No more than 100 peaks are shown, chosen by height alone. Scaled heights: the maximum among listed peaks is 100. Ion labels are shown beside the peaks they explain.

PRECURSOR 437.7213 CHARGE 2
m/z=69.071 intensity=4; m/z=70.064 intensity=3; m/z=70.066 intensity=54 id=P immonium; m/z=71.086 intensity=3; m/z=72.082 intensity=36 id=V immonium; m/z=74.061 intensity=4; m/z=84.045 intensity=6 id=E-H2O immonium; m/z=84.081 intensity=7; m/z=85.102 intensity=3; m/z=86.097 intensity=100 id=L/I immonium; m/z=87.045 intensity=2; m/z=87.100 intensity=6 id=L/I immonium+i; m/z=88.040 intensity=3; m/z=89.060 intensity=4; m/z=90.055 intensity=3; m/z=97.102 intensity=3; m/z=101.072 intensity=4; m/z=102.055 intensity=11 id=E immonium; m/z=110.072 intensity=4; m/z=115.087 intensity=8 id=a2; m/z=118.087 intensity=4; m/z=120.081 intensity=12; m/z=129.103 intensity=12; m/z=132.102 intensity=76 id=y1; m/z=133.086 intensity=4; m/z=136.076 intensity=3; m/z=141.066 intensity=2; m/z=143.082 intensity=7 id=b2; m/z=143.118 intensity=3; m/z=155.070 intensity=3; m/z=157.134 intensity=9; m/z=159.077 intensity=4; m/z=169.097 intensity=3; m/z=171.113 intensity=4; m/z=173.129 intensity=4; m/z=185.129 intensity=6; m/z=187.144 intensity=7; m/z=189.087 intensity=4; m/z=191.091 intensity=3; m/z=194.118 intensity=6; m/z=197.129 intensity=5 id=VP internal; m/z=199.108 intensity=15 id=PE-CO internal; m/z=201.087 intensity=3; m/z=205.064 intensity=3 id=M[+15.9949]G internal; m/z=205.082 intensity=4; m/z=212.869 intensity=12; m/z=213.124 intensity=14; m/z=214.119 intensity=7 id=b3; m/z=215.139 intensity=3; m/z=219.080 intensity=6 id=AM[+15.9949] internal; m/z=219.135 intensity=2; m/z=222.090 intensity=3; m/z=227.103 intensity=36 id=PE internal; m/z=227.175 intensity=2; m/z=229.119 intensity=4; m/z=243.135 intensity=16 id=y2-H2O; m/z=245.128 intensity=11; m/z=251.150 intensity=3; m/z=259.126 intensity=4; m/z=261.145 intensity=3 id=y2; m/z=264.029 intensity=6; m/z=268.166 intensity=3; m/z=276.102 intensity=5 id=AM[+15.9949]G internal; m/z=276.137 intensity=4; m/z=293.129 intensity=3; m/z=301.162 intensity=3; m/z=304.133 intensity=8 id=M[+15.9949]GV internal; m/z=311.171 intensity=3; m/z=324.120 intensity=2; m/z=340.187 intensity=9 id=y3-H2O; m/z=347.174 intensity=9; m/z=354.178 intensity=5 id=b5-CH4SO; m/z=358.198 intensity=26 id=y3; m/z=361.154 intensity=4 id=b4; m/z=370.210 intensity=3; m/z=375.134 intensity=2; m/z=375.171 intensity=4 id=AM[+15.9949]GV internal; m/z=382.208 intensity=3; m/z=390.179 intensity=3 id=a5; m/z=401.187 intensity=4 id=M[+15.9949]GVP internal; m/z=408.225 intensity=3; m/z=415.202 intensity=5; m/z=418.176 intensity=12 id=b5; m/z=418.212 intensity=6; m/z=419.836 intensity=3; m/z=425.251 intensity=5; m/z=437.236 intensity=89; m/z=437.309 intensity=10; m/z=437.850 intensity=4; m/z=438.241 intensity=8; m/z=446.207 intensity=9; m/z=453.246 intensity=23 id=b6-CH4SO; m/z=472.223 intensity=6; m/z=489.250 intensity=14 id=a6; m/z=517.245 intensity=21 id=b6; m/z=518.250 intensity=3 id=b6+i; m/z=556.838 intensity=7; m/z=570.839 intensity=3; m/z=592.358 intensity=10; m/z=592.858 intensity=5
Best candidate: AAAM[+15.9949]GVPEI (prob. 99%)
Precursor mass error: +1.6 ppm
Share of listed intensity explained: 56%
Bonds covered: 7 of 8
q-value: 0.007
Protein's organism: Homo sapiens

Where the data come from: Sampled organism(s): Homo sapiens. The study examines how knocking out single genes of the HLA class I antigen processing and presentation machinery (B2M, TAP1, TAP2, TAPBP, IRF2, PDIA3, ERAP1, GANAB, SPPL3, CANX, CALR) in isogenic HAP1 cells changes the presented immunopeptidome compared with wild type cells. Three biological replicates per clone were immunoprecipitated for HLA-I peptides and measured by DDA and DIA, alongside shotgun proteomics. Sample details: strain: HAP1; material: cultured cells; extract: HLA class I immunopeptides (W6/32 immunoprecipitation). The peptides were analyzed without enzymatic digestion. Fragmentation: HCD; instrument: Q Exactive HF.